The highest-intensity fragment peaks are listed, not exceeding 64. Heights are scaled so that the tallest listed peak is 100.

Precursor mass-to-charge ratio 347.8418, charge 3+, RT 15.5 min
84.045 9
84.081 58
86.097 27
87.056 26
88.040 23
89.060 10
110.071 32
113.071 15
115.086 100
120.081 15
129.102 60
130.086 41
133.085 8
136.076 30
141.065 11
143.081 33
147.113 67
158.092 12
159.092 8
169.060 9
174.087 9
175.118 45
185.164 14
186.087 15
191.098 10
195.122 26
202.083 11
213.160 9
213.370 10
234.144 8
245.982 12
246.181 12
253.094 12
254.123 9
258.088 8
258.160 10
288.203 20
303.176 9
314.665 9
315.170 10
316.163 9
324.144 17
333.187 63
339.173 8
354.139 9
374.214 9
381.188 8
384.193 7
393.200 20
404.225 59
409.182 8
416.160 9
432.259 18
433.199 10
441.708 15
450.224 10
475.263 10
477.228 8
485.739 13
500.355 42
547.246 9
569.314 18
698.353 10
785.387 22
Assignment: AANSEHWVK, probability 99%
Calculated mass: 1040.5039 Da; Explained intensity: 47%; Backbone bonds with an ion: 8 of 8; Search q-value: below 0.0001; Neutral mass: 1040.504 Da; Order taken from the database: none
Interpreted peaks: 147.113 y1, 246.181 y2, 432.259 y3, 569.314 y4, 698.353 y5, 785.387 y6, 393.200 y6^2, 450.224 y7^2, 485.739 y8^2, 143.081 b2, 129.102 y1-H2O, 130.086 y1-NH3, 384.193 y6-H2O^2, 441.708 y7-NH3^2, 477.228 y8-NH3^2, 115.086 a2, 354.139 internal-SEH, 84.045 immonium E-H2O, 84.081 immonium K-NH3, 87.056 immonium N, 110.071 immonium H, 159.092 immonium W

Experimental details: The sample under study is from Maribacter sp. MAR_2009_72. Conditions of this sample: strain: MAR_2009_72 (DSM 29384); material: cells; medium: HaHa_100V with 0.3 g/L casamino acids; treatment: galactose; dose: 2 g/L; time: harvest at OD600 0.25. Proteins were cut into peptides with trypsin. Spectra were recorded on Q Exactive HF using HCD fragmentation.